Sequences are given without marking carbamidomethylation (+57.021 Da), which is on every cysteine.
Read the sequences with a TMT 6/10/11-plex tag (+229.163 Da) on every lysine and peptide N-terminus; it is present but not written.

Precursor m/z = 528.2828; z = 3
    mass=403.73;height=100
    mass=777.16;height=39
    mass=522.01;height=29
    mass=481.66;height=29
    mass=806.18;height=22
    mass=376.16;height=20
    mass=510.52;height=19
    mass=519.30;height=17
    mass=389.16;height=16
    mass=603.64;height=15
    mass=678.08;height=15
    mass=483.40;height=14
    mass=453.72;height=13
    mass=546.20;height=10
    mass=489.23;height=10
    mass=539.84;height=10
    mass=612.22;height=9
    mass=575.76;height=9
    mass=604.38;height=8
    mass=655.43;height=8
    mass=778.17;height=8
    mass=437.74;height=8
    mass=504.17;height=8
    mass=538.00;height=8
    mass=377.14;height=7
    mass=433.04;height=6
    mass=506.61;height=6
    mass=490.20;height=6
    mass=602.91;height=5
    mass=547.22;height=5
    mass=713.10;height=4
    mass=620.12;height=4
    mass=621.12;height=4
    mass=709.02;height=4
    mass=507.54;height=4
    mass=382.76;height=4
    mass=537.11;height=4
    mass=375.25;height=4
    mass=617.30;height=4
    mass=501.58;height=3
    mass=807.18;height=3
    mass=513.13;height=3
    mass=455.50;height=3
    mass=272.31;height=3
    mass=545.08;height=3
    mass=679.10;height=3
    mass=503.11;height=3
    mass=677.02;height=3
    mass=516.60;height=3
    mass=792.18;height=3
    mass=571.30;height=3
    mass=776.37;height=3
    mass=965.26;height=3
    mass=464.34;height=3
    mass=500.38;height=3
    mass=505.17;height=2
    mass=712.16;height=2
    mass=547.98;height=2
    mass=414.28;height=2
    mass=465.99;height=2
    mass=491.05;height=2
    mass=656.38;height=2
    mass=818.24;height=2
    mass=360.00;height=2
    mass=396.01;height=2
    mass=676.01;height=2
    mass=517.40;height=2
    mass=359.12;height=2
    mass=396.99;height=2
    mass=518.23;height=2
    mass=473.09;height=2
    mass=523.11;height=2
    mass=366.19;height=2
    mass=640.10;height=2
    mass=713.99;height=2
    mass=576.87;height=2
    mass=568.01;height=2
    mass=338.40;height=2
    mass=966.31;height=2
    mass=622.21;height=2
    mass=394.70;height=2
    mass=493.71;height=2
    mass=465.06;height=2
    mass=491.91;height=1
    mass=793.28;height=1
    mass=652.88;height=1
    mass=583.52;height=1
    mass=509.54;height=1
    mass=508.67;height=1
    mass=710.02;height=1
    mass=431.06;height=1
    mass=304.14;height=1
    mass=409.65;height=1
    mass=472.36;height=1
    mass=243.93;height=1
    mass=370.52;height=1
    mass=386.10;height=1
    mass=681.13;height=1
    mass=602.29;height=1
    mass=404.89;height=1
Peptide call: LYGDVPYIEER - 99%
PTMs: only the fixed ones; Calculated monoisotopic mass: 1581.8242 Da; Matched intensity: 47%; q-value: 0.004; Protein match: CTP synthase 2 (Ctps2, P70303); Protein positions: 467-477; Taxon: Mus musculus; Measured neutral mass: 1581.827 Da
Fragment assignments: 433.04 is y(3), 546.20 is y(4), 709.02 is y(5), 806.18 is y(6), 403.73 is y(6)²⁺, 453.72 is y(7)²⁺, 510.52 is y(8)²⁺, 678.08 is b(4), 777.16 is b(5), 389.16 is b(5)²⁺, 519.30 is b(7)²⁺, 575.76 is b(8)²⁺, 545.08 is b(3)-H2O, 612.22 is y(10)-NH3²⁺ or y(10)-H2O²⁺, 547.22 is y(4) iso1, 679.10 is b(4) iso1, 710.02 is y(5) iso1, 778.17 is b(5) iso1, 807.18 is y(6) iso1

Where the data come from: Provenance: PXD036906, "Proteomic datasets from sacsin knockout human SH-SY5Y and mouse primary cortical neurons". The biological material was derived from Mus musculus. Proteins were cut into peptides with trypsin. Fragmentation was done with CID. Fragment masses are of low resolution, good to about 0.5 m/z.